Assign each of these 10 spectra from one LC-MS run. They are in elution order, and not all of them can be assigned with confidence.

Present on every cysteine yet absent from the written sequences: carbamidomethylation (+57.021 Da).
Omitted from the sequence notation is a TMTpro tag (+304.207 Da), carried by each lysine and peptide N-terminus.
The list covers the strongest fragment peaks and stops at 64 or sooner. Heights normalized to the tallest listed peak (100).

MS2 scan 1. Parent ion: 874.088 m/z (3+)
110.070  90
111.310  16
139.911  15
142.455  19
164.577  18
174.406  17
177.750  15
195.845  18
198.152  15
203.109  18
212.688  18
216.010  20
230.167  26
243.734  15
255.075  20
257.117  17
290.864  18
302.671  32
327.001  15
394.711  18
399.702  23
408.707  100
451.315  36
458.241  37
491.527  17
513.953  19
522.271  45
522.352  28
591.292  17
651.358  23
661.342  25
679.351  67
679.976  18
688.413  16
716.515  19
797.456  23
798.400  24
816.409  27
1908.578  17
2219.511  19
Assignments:
| m/z | ion |
|---|---|
| 451.315 | y1 |
| 522.352 | y2 |
| 797.456 | y5 |
| 679.351 | b4 |
| 816.409 | b5 |
| 408.707 | b5++ |
| 458.241 | b6++ |
| 522.271 | b7++ |
| 661.342 | b4-H2O |
| 798.400 | b5-H2O |
| 399.702 | b5-H2O++ |
| 651.358 | a4 |
| 110.070 | imm. H |
Proposed peptide: DTASHVQSS[Phospho]PVQSDSSTAK
Match probability: 0.45
Also possible: DTASHVQSSPVQS[Phospho]DSSTAK, probability 0.30; DTASHVQS[Phospho]SPVQSDSSTAK, probability 0.10
Protein match: Filaggrin (FLG, P20930) | Location: 3908-3926

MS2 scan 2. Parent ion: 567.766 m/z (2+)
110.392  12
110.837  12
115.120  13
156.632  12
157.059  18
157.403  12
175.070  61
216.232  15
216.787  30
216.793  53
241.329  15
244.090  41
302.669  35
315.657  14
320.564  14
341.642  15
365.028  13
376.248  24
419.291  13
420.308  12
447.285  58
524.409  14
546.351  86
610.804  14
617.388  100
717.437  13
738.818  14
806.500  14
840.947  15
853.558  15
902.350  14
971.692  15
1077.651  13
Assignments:
| m/z | ion |
|---|---|
| 376.248 | b1 |
| 447.285 | b2 |
| 546.351 | b3 |
| 617.388 | b4 |
| 175.070 | y2-H3PO4 |
| 419.291 | a2 |
Proposed peptide: AAVAASSSS[Phospho]
Match probability: 0.60
Also possible: AAVAASSS[Phospho]S, probability 0.25
Protein match: Large ribosomal subunit protein eL37 (RPL37, P61927) | Location: 89-97

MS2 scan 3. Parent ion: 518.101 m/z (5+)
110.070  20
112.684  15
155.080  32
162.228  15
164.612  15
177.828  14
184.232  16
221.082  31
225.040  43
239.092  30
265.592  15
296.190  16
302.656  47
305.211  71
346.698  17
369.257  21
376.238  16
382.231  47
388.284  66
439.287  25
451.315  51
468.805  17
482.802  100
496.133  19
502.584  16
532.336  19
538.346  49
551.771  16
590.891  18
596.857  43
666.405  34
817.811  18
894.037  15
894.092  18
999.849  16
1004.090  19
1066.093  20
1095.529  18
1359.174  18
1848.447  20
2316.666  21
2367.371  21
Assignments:
| m/z | ion |
|---|---|
| 451.315 | y1 |
| 538.346 | y2 |
| 666.405 | y4 |
| 382.231 | y5++ |
| 369.257 | b1++ |
| 296.190 | y3-H2O++ |
| 439.287 | b3-H3PO4++ |
| 482.802 | b4-H3PO4++ |
| 532.336 | b5-H3PO4++ |
| 596.857 | b6-H3PO4++ |
| 305.211 | cleaved tag |
Proposed peptide: KAS[Phospho]SVETKPGASK
Match probability: 0.90
Also possible: KASS[Phospho]VETKPGASK, probability 0.10
Molecular formula: C86[13C]28H197N20[15N]8O35P | Calculated monoisotopic mass: 2585.4936 Da | Protein match: Histone H1.1 (H1-1, Q02539) | Location: 113-125

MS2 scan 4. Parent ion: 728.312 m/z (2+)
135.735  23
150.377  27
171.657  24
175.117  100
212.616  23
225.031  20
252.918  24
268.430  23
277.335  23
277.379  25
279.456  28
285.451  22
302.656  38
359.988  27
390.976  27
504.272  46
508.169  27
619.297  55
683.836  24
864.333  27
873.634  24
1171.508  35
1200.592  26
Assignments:
| m/z | ion |
|---|---|
| 175.117 | y1 |
| 504.272 | y4 |
| 619.297 | y5 |
Proposed peptide: YS[Phospho]SDDTLDR
Match probability: 0.50
Also possible: YSS[Phospho]DDTLDR, probability 0.35; Y[Phospho]SSDDTLDR, probability 0.05
Protein match: Sciellin (SCEL, O95171) | Location: 89-97

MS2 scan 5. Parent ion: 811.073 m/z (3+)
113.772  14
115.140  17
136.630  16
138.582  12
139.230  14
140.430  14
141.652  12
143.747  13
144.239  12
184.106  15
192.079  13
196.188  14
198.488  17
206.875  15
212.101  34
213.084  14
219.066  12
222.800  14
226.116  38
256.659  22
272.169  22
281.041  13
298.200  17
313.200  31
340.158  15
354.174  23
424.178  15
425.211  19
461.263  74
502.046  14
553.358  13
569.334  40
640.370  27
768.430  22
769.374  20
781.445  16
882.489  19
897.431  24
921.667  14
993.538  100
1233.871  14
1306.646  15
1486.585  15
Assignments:
| m/z | ion |
|---|---|
| 272.169 | y2 |
| 569.334 | y5 |
| 640.370 | y6 |
| 768.430 | y7 |
| 993.538 | y9 |
| 769.374 | b4 |
| 897.431 | b5 |
| 461.263 | b2-H3PO4 |
| 340.158 | internal PNQ |
| 354.174 | internal PQQ |
| 425.211 | internal PQQA |
Proposed peptide: SS[Phospho]PIQTPNQTPQQAPVTPR
Match probability: 0.75
Also possible: S[Phospho]SPIQTPNQTPQQAPVTPR, probability 0.15
Protein match: Dynein light chain Tctex-type protein 2 (DYNLT2, Q8IZS6) | Location: 10-28

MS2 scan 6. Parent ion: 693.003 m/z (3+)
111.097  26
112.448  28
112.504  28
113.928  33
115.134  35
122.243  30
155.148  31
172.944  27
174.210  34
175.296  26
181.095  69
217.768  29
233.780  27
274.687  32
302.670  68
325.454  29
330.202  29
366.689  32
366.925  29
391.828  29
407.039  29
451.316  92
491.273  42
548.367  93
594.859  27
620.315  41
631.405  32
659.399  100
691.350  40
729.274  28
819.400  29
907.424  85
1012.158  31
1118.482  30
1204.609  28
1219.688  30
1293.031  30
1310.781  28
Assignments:
| m/z | ion |
|---|---|
| 451.316 | y1 |
| 548.367 | y2 |
| 274.687 | y2++ |
| 491.273 | b2 |
| 620.315 | b3 |
| 691.350 | b4 |
| 907.424 | b6 |
| 631.405 | y3-H3PO4 |
Proposed peptide: ADEASELACPT[Phospho]PK
Match probability: 0.99
Molecular formula: C73[13C]14H144N17[15N]4O32PS | Calculated monoisotopic mass: 2076.0096 Da | Protein match: Fatty acid synthase (FASN, P49327) | Location: 2194-2206

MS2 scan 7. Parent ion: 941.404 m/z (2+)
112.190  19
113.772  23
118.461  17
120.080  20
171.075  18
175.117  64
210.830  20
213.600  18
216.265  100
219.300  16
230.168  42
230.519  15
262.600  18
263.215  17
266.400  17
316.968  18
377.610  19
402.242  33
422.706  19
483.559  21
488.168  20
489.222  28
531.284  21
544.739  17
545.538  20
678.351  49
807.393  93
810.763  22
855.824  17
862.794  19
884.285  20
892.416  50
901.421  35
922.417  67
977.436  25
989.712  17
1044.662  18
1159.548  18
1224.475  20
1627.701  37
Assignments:
| m/z | ion |
|---|---|
| 175.117 | y1 |
| 402.242 | y3 |
| 531.284 | y4 |
| 678.351 | y5 |
| 807.393 | y6 |
| 922.417 | y7 |
| 977.436 | b8-H3PO4 |
| 892.416 | precursor-H3PO4++ |
| 120.080 | imm. F |
Proposed peptide: GSGTAS[Phospho]DDEFENLR
Match probability: 0.35
Also possible: GSGT[Phospho]ASDDEFENLR, probability 0.35; GS[Phospho]GTASDDEFENLR, probability 0.15
Protein match: E3 ubiquitin-protein ligase HUWE1 (HUWE1, Q7Z6Z7) | Location: 1902-1915

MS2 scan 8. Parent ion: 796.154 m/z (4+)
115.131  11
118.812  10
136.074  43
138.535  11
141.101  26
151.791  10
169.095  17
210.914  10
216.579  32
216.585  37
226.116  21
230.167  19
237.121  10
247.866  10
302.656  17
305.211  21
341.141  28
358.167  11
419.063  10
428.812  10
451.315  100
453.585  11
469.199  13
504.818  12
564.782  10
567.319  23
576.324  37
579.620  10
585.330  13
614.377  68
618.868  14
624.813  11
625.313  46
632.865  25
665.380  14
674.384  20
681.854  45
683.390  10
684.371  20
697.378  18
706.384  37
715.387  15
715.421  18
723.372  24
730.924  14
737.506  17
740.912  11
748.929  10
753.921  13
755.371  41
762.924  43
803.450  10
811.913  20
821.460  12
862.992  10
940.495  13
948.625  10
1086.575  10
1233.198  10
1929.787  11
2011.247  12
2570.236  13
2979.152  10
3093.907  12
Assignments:
| m/z | ion |
|---|---|
| 451.315 | y1 |
| 614.377 | y2 |
| 715.421 | y3 |
| 737.506 | b1 |
| 625.313 | b5++ |
| 681.854 | b6++ |
| 755.371 | b7++ |
| 811.913 | b8++ |
| 940.495 | y5-NH3 |
| 576.324 | b5-H3PO4++ |
| 632.865 | b6-H3PO4++ |
| 706.384 | b7-H3PO4++ |
| 762.924 | b8-H3PO4++ |
| 141.101 | internal PA-CO |
| 169.095 | internal PA |
| 226.116 | internal PAG |
| 341.141 | internal PAGD |
| 469.199 | internal PAGDQ |
| 136.074 | imm. Y |
| 305.211 | cleaved tag |
Proposed peptide: KTS[Phospho]EDIM[Oxidation]LVYPAGDQNTYK
Match probability: 0.70
Also possible: KT[Phospho]SEDIM[Oxidation]LVYPAGDQNTYK, probability 0.20
Protein match: Fibrous sheath-interacting protein 2 (FSIP2, Q5CZC0) | Location: 338-356

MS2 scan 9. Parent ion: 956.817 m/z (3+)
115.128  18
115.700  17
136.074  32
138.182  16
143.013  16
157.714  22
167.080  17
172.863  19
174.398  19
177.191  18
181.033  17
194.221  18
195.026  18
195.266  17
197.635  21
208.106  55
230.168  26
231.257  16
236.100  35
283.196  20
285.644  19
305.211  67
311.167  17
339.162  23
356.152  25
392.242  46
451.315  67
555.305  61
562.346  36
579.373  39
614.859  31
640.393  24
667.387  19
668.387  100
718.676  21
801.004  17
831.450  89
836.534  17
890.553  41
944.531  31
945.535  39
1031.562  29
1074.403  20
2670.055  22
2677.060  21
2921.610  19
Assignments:
| m/z | ion |
|---|---|
| 451.315 | y1 |
| 579.373 | y2 |
| 890.553 | y5 |
| 614.859 | y9++ |
| 392.242 | b1 |
| 555.305 | b2 |
| 668.387 | b3 |
| 831.450 | b4 |
| 944.531 | b5 |
| 1031.562 | b6 |
| 562.346 | y2-NH3 |
| 640.393 | a3 |
| 339.162 | internal PPGS |
| 356.152 | internal PSGN |
| 136.074 | imm. Y |
| 305.211 | cleaved tag |
Proposed peptide: SYLYLSPSGNSS[Phospho]PPGSPTLQK
Match probability: 0.50
Also possible: SYLYLSPS[Phospho]GNSSPPGSPTLQK, probability 0.20; SYLYLSPSGNS[Phospho]SPPGSPTLQK, probability 0.15; SYLYLS[Phospho]PSGNSSPPGSPTLQK, probability 0.10
Protein match: Tumor protein D52 (TPD52, P55327) | Location: 25-45

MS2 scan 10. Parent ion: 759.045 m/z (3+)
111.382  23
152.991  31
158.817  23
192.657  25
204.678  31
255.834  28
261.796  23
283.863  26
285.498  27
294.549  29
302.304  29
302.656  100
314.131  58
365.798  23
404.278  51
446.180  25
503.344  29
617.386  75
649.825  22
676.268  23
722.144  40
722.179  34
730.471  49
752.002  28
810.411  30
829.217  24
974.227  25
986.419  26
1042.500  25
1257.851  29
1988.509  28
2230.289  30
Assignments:
| m/z | ion |
|---|---|
| 404.278 | b1 |
| 503.344 | b2 |
| 617.386 | b3 |
| 730.471 | b4 |
Proposed peptide: VVNLPTDLFNS[Phospho]VM[Oxidation]NVGR
Match probability: 0.50
Also possible: VVNLPT[Phospho]DLFNSVM[Oxidation]NVGR, probability 0.40

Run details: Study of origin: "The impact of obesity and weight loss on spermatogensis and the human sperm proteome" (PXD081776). Taxon: Homo sapiens. Sonication, trypsin digestion (S-trap), TMTpro labelling with global internal standard, Fe(III)-NTA phosphopeptide enrichment, high-pH fractionation, nanoLC (180 min gradient) on Q Exactive HF-X. Enzymatic digestion was performed using trypsin. Fragmented by HCD.